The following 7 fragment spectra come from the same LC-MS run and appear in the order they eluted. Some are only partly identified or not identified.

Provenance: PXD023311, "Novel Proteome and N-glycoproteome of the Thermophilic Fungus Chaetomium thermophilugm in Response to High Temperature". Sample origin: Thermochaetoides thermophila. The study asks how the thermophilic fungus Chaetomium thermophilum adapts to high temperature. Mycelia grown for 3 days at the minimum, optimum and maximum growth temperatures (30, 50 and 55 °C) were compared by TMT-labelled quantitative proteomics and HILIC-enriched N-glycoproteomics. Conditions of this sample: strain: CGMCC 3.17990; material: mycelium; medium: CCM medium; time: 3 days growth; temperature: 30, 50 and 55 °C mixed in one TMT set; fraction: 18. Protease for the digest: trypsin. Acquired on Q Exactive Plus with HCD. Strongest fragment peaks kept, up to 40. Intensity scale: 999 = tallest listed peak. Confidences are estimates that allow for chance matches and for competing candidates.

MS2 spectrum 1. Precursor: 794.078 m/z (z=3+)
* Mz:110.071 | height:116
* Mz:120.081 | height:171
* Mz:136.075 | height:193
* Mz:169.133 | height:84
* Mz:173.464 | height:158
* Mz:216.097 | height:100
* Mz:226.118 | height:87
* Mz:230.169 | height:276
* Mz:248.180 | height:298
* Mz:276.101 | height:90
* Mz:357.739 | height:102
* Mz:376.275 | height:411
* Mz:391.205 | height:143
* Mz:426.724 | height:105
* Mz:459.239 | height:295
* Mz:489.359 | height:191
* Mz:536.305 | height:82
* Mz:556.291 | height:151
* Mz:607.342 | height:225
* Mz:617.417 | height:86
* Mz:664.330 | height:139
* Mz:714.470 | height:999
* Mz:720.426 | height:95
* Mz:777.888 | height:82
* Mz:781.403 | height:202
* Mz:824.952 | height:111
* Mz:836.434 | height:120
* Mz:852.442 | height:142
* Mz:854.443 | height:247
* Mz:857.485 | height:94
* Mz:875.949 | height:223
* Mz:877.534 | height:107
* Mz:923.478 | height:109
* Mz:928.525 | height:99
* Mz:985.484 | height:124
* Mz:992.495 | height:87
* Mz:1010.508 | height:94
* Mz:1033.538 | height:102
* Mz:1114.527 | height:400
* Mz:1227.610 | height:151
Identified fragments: 376.275 (y1 +K(+229.16)) | 489.359 (y2 +I) | 617.417 (y3 +Q) | 714.470 (y4 +P) | 357.739 (y4²⁺) | 877.534 (y5 +Y) | 854.443 (b6) | 985.484 (b7 +M) | 1114.527 (b8 +E) | 1227.610 (b9 +L) | 836.434 (b6-H2O) | 226.118 (int PQ) | 276.101 (int M(+15.99)Q) | 136.075 (imm. Y) | 230.169 (tag ion)
ID: (+229.16)-SVYSSTMELM(+15.99)QYPQIK(+229.16) via the M+1 peak
Confidence: moderate
Lower-ranked matches: (+229.16)-SVYSSTMELM(+15.99)Q(+0.98)YPQIK(+229.16) [very low]
A deamidated peptide is hard to tell from a heavier isotope of the unmodified one.
Taxon: Chaetomium thermophilum

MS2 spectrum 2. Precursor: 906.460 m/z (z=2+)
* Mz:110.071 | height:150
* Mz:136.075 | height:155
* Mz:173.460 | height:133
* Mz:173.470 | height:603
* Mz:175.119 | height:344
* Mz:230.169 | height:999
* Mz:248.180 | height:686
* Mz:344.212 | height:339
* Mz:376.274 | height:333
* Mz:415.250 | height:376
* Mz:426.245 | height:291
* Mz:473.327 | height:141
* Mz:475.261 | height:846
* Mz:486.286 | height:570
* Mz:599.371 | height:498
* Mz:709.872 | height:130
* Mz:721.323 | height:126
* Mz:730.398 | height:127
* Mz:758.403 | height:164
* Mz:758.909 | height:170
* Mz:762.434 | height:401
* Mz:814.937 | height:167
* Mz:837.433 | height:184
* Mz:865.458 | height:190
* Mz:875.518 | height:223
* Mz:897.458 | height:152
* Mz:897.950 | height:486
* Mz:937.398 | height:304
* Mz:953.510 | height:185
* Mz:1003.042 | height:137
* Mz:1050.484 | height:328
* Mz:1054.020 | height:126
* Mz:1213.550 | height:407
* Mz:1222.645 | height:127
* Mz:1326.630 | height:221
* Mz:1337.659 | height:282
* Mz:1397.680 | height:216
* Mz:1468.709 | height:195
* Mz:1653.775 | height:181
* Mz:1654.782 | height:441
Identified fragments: 175.119 (y1 +R) | 475.261 (y5) | 721.323 (y7 +MD) | 937.398 (y9 +SE) | 1050.484 (y10 +L) | 1213.550 (y11 +Y) | 1326.630 (y12 +L) | 1397.680 (y13 +A) | 1468.709 (y14 +A) | 344.212 (b1 +(+229.16)-N) | 415.250 (b2 +A) | 486.286 (b3 +A) | 599.371 (b4 +L) | 762.434 (b5 +Y) | 875.518 (b6 +L) | 1337.659 (b10) | 897.458 (p-H2O²⁺) | 897.950 (p-NH3²⁺) | 136.075 (imm. Y) | 230.169 (tag ion)
ID: (+229.16)-NAALYLSEMDATGAR
Confidence: very high
Calculated mass: 1810.9086 Da; Intensity explained: 62%; Backbone bonds with an ion: 9 of 14; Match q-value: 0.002; Taxon: Chaetomium thermophilum

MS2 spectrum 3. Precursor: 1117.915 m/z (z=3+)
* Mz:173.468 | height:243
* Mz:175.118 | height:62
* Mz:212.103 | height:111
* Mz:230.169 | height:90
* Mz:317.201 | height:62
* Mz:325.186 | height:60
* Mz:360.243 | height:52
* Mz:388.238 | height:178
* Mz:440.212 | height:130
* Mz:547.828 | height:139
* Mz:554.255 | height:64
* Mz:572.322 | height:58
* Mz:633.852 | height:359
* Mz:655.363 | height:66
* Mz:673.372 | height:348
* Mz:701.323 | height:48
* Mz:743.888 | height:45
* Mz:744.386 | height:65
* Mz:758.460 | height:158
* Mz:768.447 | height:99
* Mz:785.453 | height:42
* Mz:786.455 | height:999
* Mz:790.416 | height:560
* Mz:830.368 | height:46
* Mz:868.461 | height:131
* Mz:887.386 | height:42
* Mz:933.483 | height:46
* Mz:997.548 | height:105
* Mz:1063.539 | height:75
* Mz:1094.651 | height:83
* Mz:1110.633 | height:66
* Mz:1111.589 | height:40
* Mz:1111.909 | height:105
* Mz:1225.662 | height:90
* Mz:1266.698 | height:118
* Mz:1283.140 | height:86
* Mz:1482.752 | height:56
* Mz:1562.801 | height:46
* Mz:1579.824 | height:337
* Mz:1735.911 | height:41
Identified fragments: 175.118 (y1 +R) | 1094.651 (y7) | 547.828 (y7²⁺) | 1266.698 (y9 +GD) | 633.852 (y9²⁺) | 1579.824 (y12 +PTD) | 790.416 (y12²⁺) | 1735.911 (y14 +GV) | 868.461 (y14²⁺) | 1063.539 (y17²⁺ +NFE) | 1283.140 (y21²⁺) | 317.201 (b1 +(+229.16)-S) | 388.238 (b2 +A) | 572.322 (b4 +PS) | 673.372 (b5 +T) | 786.455 (b6 +I) | 997.548 (b8 +PN) | 1110.633 (b9 +I) | 1225.662 (b10 +D) | 1562.801 (y12-NH3) | 655.363 (b5-H2O) | 768.447 (b6-H2O) | 360.243 (a2) | 758.460 (a6) | 1111.909 (p-NH3³⁺) | 212.103 (int PN) | 325.186 (int IPN) | 440.212 (int PNID) | 554.255 (int PNIDN) | 701.323 (int PNIDNF) | 230.169 (tag ion)
ID: (+229.16)-SAPSTIPNIDNFEGVPTDGDNYATLK(+229.16)R via the M+1 peak
Confidence: very high
Calculated mass: 3349.7196 Da; Intensity explained: 89%; Backbone bonds with an ion: 13 of 26; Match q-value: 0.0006; Taxon: Chaetomium thermophilum

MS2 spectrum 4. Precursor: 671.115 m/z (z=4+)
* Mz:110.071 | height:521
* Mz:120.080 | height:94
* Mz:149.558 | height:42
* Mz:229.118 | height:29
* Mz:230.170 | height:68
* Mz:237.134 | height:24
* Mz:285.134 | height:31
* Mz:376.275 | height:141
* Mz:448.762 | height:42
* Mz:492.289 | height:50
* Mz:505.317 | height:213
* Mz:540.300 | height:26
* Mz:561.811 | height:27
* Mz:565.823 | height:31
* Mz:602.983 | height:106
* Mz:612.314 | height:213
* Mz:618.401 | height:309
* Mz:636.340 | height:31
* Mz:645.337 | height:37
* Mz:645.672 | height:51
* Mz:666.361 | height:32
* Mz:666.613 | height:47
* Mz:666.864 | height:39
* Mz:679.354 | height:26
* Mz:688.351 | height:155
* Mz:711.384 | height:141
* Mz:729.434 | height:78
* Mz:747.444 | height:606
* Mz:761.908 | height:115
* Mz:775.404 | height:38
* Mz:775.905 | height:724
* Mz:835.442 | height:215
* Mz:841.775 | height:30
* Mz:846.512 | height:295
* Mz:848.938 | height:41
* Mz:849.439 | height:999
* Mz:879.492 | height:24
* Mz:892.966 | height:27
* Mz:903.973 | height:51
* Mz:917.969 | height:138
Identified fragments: 376.275 (y1 +K(+229.16)) | 505.317 (y2 +E) | 618.401 (y3 +L) | 747.444 (y4 +E) | 846.512 (y5 +V) | 492.289 (y6²⁺ +H) | 565.823 (y7²⁺ +F) | 892.966 (y13²⁺) | 540.300 (b2 +(+229.16)-YF) | 448.762 (b5²⁺ +LSR) | 561.811 (b7²⁺ +PE) | 711.384 (b10²⁺ +IGE) | 775.905 (b11²⁺ +E) | 849.439 (b12²⁺ +F) | 917.969 (b13²⁺ +H) | 612.314 (b13³⁺) | 645.337 (b14³⁺ +V) | 688.351 (b15³⁺ +E) | 729.434 (y4-H2O) | 879.492 (b5-NH3) | 666.361 (p-H2O⁴⁺) | 666.613 (p-NH3⁴⁺) | 229.118 (int VE) | 237.134 (int HV) | 285.134 (int FH) | 110.071 (imm. H) | 120.080 (imm. F) | 230.170 (tag ion) | 645.672 (b14³⁺+i) | 666.864 (p-NH3⁴⁺+i)
ID: (+229.16)-YFLSRPEIGEEFHVELEK(+229.16) via the M+1 peak
Confidence: very high
Calculated mass: 2679.4314 Da; Intensity explained: 88%; Backbone bonds with an ion: 11 of 17; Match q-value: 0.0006; Taxon: Chaetomium thermophilum

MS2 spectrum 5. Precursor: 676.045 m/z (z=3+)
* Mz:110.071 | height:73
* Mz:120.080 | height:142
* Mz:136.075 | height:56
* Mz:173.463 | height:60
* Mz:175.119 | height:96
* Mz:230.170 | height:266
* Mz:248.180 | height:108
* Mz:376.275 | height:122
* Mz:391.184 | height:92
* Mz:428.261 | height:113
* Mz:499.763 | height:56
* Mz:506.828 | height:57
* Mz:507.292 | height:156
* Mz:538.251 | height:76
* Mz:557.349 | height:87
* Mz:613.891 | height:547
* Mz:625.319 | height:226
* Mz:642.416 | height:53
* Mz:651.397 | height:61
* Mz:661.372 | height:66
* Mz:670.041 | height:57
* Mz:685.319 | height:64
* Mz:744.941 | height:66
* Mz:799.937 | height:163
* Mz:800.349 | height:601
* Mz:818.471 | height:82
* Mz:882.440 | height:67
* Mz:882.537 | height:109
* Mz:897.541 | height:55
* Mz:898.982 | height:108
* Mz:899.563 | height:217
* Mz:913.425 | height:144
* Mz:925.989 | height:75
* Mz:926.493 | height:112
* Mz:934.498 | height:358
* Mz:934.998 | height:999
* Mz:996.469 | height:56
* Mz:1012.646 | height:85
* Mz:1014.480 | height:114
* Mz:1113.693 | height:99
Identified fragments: 175.119 (y1 +R) | 428.261 (y4 +PVG) | 899.563 (y7 +GGK(+229.16)) | 1012.646 (y8 +I) | 506.828 (y8²⁺) | 1113.693 (y9 +T) | 557.349 (y9²⁺) | 613.891 (y10²⁺ +I) | 744.941 (y12²⁺ +FD) | 818.471 (y13²⁺ +F) | 882.537 (y7-NH3) | 670.041 (p-NH3³⁺) | 120.080 (imm. F) | 230.170 (tag ion)
ID: (+229.16)-C(+57.02)FFDITIGGK(+229.16)PVGR via the M+1 peak
Confidence: high
Calculated mass: 2024.1283 Da; Intensity explained: 33%; Backbone bonds with an ion: 8 of 13; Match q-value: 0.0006; Taxon: Chaetomium thermophilum

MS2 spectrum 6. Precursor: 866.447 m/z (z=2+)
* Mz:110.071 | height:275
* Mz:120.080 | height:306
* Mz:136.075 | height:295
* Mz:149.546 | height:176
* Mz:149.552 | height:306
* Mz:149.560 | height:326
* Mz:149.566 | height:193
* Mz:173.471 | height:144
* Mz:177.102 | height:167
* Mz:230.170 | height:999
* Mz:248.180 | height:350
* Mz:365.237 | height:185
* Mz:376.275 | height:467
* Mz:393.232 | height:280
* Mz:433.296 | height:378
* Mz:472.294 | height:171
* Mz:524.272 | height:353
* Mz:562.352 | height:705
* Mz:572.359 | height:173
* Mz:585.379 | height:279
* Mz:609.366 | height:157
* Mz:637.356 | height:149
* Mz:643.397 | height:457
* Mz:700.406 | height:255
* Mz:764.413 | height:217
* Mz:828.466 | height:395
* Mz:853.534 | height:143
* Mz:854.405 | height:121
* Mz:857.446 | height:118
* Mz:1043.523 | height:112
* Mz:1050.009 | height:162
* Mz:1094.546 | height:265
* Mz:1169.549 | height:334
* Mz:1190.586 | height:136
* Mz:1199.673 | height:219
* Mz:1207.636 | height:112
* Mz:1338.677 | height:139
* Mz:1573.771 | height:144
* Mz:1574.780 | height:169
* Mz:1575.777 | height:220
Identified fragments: 376.275 (y1 +K(+229.16)) | 562.352 (y2 +W) | 764.413 (y4 +SD) | 1094.546 (y7 +GC(+57.02)I) | 1207.636 (y8 +I) | 1338.677 (y9 +M) | 393.232 (b1 +(+229.16)-Y) | 524.272 (b2 +M) | 637.356 (b3 +I) | 854.405 (b5 +GC(+57.02)) | 1169.549 (b8 +ISD) | 365.237 (a1) | 609.366 (a3) | 857.446 (p-NH3²⁺) | 136.075 (imm. Y) | 230.170 (tag ion)
ID: (+229.16)-YMIGC(+57.02)ISDWK(+229.16) via the M+1 peak
Confidence: high
Calculated mass: 1729.8937 Da; Intensity explained: 46%; Backbone bonds with an ion: 7 of 9; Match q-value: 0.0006; Taxon: Chaetomium thermophilum

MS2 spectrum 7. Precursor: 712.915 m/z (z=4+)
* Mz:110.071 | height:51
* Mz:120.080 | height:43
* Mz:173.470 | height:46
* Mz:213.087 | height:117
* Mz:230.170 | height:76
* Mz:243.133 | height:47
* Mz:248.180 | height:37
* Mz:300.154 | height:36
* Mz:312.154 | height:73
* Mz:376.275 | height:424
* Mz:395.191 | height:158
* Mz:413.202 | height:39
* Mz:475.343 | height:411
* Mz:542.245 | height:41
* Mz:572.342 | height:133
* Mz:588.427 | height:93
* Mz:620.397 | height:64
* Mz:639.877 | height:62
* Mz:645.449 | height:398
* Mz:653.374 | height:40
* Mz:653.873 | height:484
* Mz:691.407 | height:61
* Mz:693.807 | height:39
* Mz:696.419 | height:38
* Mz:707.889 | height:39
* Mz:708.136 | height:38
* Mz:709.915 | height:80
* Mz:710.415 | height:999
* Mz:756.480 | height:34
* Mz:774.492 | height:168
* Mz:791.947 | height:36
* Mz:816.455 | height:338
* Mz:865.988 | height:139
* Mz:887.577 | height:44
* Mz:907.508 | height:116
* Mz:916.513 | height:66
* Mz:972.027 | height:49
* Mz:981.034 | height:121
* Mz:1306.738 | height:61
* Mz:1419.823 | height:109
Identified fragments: 376.275 (y1 +K(+229.16)) | 475.343 (y2 +V) | 588.427 (y3 +L) | 645.449 (y4 +G) | 774.492 (y5 +E) | 887.577 (y6 +L) | 572.342 (b6²⁺) | 1306.738 (b7 +Y) | 653.873 (b7²⁺) | 1419.823 (b8 +I) | 710.415 (b8²⁺) | 816.455 (b10²⁺ +PD) | 865.988 (b11²⁺ +V) | 916.513 (b12²⁺ +T) | 981.034 (b13²⁺ +E) | 756.480 (y5-H2O) | 907.508 (b12-H2O²⁺) | 972.027 (b13-H2O²⁺) | 213.087 (int PD) | 243.133 (int EL) | 300.154 (int LEG) | 312.154 (int PDV) | 413.202 (int PDVT) | 542.245 (int PDVTE) | 230.170 (tag ion)
ID: (+229.16)-LK(+229.16)EENAYIPDVTELEGLVK(+229.16) via the M+1 peak
Confidence: very high
Calculated mass: 2846.6250 Da; Intensity explained: 85%; Backbone bonds with an ion: 12 of 18; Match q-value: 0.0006; Taxon: Chaetomium thermophilum